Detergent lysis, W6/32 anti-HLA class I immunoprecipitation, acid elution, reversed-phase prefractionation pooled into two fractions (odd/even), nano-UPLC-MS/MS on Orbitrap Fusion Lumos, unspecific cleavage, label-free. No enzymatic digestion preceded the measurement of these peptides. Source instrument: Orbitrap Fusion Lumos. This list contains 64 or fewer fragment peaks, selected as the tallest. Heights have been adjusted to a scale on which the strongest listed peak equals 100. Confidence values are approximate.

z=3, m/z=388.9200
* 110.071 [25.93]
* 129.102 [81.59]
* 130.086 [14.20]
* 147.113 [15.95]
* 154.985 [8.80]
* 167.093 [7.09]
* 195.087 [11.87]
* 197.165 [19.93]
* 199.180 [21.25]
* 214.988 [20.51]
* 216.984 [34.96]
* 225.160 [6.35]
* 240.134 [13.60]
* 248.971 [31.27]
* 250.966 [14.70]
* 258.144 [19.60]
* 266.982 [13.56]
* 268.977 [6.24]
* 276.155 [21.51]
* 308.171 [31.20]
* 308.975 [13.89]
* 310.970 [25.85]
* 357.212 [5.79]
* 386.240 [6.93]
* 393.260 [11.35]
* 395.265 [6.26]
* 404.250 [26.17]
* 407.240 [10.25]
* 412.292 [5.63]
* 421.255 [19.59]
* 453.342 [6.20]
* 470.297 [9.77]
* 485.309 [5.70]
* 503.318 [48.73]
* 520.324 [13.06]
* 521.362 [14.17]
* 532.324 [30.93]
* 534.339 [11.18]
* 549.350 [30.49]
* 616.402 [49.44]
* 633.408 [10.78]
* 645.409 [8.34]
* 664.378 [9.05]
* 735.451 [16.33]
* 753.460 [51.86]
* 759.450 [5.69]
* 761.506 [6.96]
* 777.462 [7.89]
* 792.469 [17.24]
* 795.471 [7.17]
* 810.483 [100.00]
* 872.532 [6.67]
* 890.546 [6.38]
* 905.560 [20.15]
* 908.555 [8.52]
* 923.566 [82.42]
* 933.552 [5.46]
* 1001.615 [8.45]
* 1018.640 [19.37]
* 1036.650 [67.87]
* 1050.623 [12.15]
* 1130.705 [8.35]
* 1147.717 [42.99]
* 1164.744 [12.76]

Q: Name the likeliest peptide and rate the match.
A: KLLGHLVKEK, 0.99

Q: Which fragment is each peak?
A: {"Imm-H": 110.07, "y1-H2O": 129.10, "y1-NH3": 130.09, "y1": 147.11, "internal-GH-CO": 167.09, "internal-GH": 195.09, "b2-NH3": 225.16, "y2-H2O": 258.14, "y2": 276.16, "internal-LGH": 308.17, "internal-VKE": 357.21, "y3-H2O": 386.24, "b4-NH3": 395.27, "y3": 404.25, "internal-GHLV": 407.24, "b4": 412.29, "internal-LLGH": 421.26, "internal-LVKE": 470.30, "y4-H2O": 485.31, "y4": 503.32, "b5-NH3": 532.32, "b5": 549.35, "y5": 616.40, "b6-NH3": 645.41, "y6-H2O": 735.45, "y6": 753.46, "b7": 761.51, "y7-H2O": 792.47, "y7": 810.48, "y8-H2O": 905.56, "y8": 923.57, "b9-NH3": 1001.62, "b9": 1018.64, "y9": 1036.65, "precursor": 1164.74}

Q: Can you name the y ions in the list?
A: y1, y2, y3, y4, y5, y6, y7, y8 and y9.

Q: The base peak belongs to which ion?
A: The signal at m/z 810.483 corresponds to y7, namely the last 7 residues (GHLVKEK), charge 1+.

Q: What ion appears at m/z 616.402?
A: The signal at m/z 616.402 is annotated y5: the last 5 residues (LVKEK), charge 1+.

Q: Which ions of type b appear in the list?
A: b4, b5, b7 and b9.